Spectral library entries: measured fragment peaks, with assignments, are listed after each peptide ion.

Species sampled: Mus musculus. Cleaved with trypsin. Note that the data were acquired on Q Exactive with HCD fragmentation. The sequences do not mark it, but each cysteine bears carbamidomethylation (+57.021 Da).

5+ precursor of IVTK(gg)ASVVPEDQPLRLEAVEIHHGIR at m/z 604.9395
mass=213.16;height=15(b(2)) mass=227.10;height=11(internal-PE) mass=240.13;height=4 mass=241.65;height=3(y(4)²⁺) mass=310.17;height=11(y(5)²⁺) mass=342.13;height=7(internal-PED)
mass=344.19;height=3(internal-TK(gg)) mass=345.22;height=11(y(3)) mass=366.72;height=9(y(6)²⁺) mass=393.25;height=6 mass=398.24;height=3(b(7)-H2O²⁺) mass=407.25;height=2(b(7)²⁺)
mass=415.23;height=3(internal-TK(gg)A) mass=431.24;height=3(y(7)²⁺) mass=449.72;height=10 mass=470.19;height=3(internal-PEDQ) mass=482.28;height=23(y(4)) mass=500.28;height=5(internal-K(gg)ASV)
mass=516.29;height=2(y(9)²⁺) mass=528.04;height=30 mass=528.29;height=29 mass=539.78;height=5 mass=575.30;height=8 mass=583.32;height=6
mass=584.33;height=2 mass=590.00;height=7(y(15)³⁺) mass=601.33;height=12(prec-H2O⁵⁺) mass=619.34;height=18(y(5)) mass=624.83;height=6 mass=628.35;height=11(y(16)³⁺)
mass=671.36;height=12(y(17)³⁺) mass=678.40;height=3 mass=681.41;height=2 mass=682.40;height=3 mass=689.35;height=11 mass=692.04;height=5
mass=697.71;height=5 mass=698.04;height=7 mass=700.39;height=12 mass=702.88;height=6 mass=703.71;height=100(y(18)³⁺) mass=714.41;height=6(b(6))
mass=731.79;height=5 mass=732.43;height=9(y(6)) mass=736.73;height=3(y(19)³⁺) mass=779.45;height=5 mass=795.47;height=10(b(7)-H2O) mass=801.38;height=3
mass=813.48;height=25(b(7)) mass=820.48;height=22(y(14)²⁺) mass=861.47;height=10(y(7)) mass=875.98;height=7(y(15)-NH3²⁺) mass=876.50;height=3 mass=884.50;height=10(y(15)²⁺)
mass=898.42;height=13 mass=912.55;height=3(b(8)) mass=933.50;height=2(y(16)-NH3²⁺) mass=942.02;height=16(y(16)²⁺) mass=1006.54;height=11(y(17)²⁺) mass=1031.57;height=3(y(9))
mass=1055.06;height=22(y(18)²⁺) mass=1149.59;height=3 mass=1377.69;height=7 mass=1490.78;height=5
Estimated confidence: 0.99

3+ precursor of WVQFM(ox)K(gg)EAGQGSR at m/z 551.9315
mass=120.08;height=13(imm. F) mass=129.10;height=11 mass=130.06;height=24 mass=132.08;height=24 mass=136.08;height=23 mass=159.09;height=79(imm. W)
mass=170.06;height=42 mass=175.12;height=14(y(1)) mass=181.10;height=4 mass=186.13;height=21 mass=187.09;height=12 mass=213.14;height=15
mass=214.09;height=12 mass=228.13;height=13(internal-VQ) mass=231.12;height=3 mass=241.13;height=45 mass=258.16;height=100(a(2)) mass=262.15;height=4(y(2))
mass=269.13;height=18 mass=276.13;height=4(internal-QF) mass=286.16;height=22(b(2)) mass=319.17;height=37(y(3)) mass=359.17;height=3 mass=372.18;height=6
mass=390.18;height=2(internal-M(ox)K(gg)) mass=397.19;height=5(b(3)-NH3) mass=406.14;height=13 mass=414.21;height=5(b(3)) mass=423.17;height=4(internal-QFM(ox)) mass=430.20;height=4(y(4)-NH3)
mass=443.23;height=3(internal-K(gg)EA) mass=447.23;height=16(y(4)) mass=473.74;height=10(y(8)²⁺) mass=504.25;height=86(y(5)) mass=506.74;height=3 mass=515.26;height=5(y(9)-CH4SO²⁺)
mass=519.22;height=3(internal-M(ox)K(gg)E) mass=537.25;height=3(internal-FM(ox)K(gg)) mass=544.26;height=4(b(4)-NH3) mass=547.26;height=13(y(9)²⁺) mass=563.76;height=4 mass=575.29;height=90(y(6))
mass=580.83;height=9 mass=588.79;height=10(y(10)-CH4SO²⁺) mass=618.79;height=3 mass=619.29;height=12 mass=620.79;height=21(y(10)²⁺) mass=643.81;height=21
mass=645.33;height=3 mass=647.80;height=3 mass=648.29;height=3 mass=675.82;height=32(y(11)-H2O²⁺) mass=676.31;height=20(y(11)-NH3²⁺) mass=686.32;height=5(y(7)-H2O)
mass=704.33;height=52(y(7)) mass=708.32;height=8(b(5)) mass=731.51;height=3 mass=733.34;height=3 mass=734.36;height=4(y(12)²⁺) mass=946.47;height=29(y(8))
mass=1029.50;height=3(y(9)-CH4SO) mass=1088.26;height=3 mass=1093.50;height=9(y(9)) mass=1176.57;height=5
Estimated confidence: 0.99

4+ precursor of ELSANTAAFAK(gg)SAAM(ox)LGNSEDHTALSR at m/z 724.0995
mass=215.14;height=100(a(2)) mass=216.10;height=22(internal-NT) mass=225.12;height=14(b(2)-H2O) mass=243.13;height=19(b(2)) mass=262.15;height=15(y(2)) mass=273.12;height=11(internal-SAN)
mass=287.14;height=9(internal-ANT) mass=294.15;height=9 mass=312.16;height=28(b(3)-H2O) mass=313.15;height=8 mass=314.18;height=8(internal-AK(gg)) mass=358.17;height=8(internal-ANTA)
mass=365.18;height=10 mass=374.17;height=7(internal-SANT) mass=375.24;height=10(y(3)) mass=383.20;height=8(b(4)-H2O) mass=401.22;height=9(internal-AK(gg)S) mass=427.19;height=9
mass=446.27;height=15(y(4)) mass=461.25;height=12(internal-FAK(gg)) mass=498.23;height=8 mass=547.32;height=15(y(5)) mass=580.27;height=14 mass=593.78;height=30(y(11)²⁺)
mass=598.28;height=15(b(6)-H2O) mass=619.32;height=7 mass=639.98;height=10(y(17)³⁺) mass=640.31;height=17(y(17)³⁺ iso1) mass=650.32;height=26(y(12)²⁺) mass=651.31;height=15
mass=663.65;height=9(y(18)³⁺) mass=663.99;height=14(y(18)³⁺ iso1) mass=684.38;height=20(y(6)) mass=690.35;height=7 mass=691.84;height=7(y(26)⁴⁺) mass=692.34;height=9
mass=712.68;height=9(y(19)³⁺) mass=713.01;height=13(y(19)³⁺ iso1) mass=727.35;height=11(y(14)-CH4SO²⁺) mass=736.36;height=11(y(20)³⁺) mass=740.36;height=10(b(8)-H2O) mass=759.35;height=24(y(14)²⁺)
mass=759.86;height=26(y(14)²⁺ iso1) mass=794.05;height=13 mass=794.87;height=16(y(15)²⁺) mass=799.40;height=17(y(7)) mass=806.39;height=12(y(16)-CH4SO²⁺) mass=806.89;height=15(y(16)-CH4SO²⁺ iso1)
mass=838.39;height=42(y(16)²⁺) mass=928.46;height=12(y(8)) mass=959.46;height=22(y(17)²⁺) mass=963.48;height=8 mass=994.98;height=13(y(18)²⁺) mass=995.48;height=29(y(18)²⁺ iso1)
mass=1015.48;height=14(y(9)) mass=1037.02;height=7 mass=1068.51;height=14(y(19)²⁺) mass=1069.01;height=26(y(19)²⁺ iso1) mass=1104.03;height=14(y(20)²⁺) mass=1104.53;height=25(y(20)²⁺ iso1)
mass=1129.52;height=11(y(10)) mass=1140.06;height=10 mass=1186.54;height=29(y(11)) mass=1299.63;height=13(y(12))
Estimated confidence: 0.99

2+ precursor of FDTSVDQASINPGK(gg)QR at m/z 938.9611
mass=175.12;height=7(y(1)) mass=187.11;height=4(internal-SV) mass=263.10;height=18(b(2)) mass=303.18;height=10(y(2)) mass=364.15;height=9(b(3)) mass=403.18;height=5(internal-DTSV)
mass=415.16;height=9 mass=433.17;height=18(b(4)-H2O) mass=532.24;height=7(b(5)-H2O) mass=699.39;height=100(y(5)) mass=734.57;height=5 mass=796.41;height=6
mass=813.43;height=64(y(6)) mass=846.36;height=6(b(8)-H2O) mass=926.51;height=18(y(7)) mass=1013.55;height=66(y(8)) mass=1084.58;height=42(y(9)) mass=1195.61;height=9(y(10)-NH3)
mass=1212.65;height=18(y(10)) mass=1327.67;height=42(y(11))
Estimated confidence: 0.99

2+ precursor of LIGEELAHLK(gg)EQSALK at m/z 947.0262
mass=147.11;height=41(y(1)) mass=187.07;height=9(internal-GE) mass=199.18;height=88(a(2)) mass=227.17;height=43(b(2)) mass=260.20;height=39(y(2)) mass=316.11;height=18(internal-GEE)
mass=331.24;height=17(y(3)) mass=418.26;height=15(y(4)) mass=500.24;height=11 mass=542.28;height=14(b(5)) mass=584.82;height=11 mass=613.31;height=12
mass=675.37;height=19(y(6)) mass=676.39;height=14(y(11)²⁺) mass=731.28;height=12 mass=761.40;height=11 mass=833.94;height=38(y(14)²⁺) mass=834.44;height=100
mass=863.46;height=33(b(8)) mass=874.48;height=13 mass=890.48;height=17(y(15)²⁺) mass=890.99;height=32(y(15)²⁺ iso1) mass=894.50;height=11 mass=917.50;height=52(y(7))
mass=938.51;height=37(prec-NH3²⁺) mass=976.54;height=16(b(9)) mass=1030.59;height=33(y(8)) mass=1031.59;height=41(y(8) iso1) mass=1167.65;height=74(y(9)) mass=1218.67;height=17(b(10))
mass=1238.69;height=42(y(10)) mass=1239.67;height=61 mass=1348.74;height=30 mass=1351.76;height=19(y(11)) mass=1634.84;height=12 mass=1667.88;height=31
mass=1695.95;height=13
Estimated confidence: 0.99